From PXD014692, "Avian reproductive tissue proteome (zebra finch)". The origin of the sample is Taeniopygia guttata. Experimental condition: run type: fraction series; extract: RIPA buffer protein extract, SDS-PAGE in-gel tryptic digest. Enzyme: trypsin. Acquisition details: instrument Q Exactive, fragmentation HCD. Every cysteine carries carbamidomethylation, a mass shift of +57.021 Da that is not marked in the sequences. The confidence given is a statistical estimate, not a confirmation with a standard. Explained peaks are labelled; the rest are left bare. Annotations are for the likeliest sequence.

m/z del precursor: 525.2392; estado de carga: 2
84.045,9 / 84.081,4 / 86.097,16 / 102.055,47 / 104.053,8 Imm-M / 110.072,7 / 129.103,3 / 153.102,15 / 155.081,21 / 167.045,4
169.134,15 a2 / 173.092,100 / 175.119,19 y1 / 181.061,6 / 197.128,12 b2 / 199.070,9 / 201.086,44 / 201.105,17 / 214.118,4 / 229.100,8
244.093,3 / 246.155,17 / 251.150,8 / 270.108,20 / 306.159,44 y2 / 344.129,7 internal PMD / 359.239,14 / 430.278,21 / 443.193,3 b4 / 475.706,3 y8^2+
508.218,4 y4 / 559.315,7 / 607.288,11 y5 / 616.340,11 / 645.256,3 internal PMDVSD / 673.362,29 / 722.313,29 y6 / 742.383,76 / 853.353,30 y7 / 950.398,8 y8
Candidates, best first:
- VPMDVSDMR	confident, 99%
PTMs: none; Theoretical neutral mass: 1048.4682 Da; Precursor error: -4.1 ppm; Intensity explained: 27%; Protein: Adrenodoxin-like (LOC100221672, A0A674HBA4); Location: 164-172; Protein's organism: Taeniopygia guttata; Neutral mass: 1048.464 Da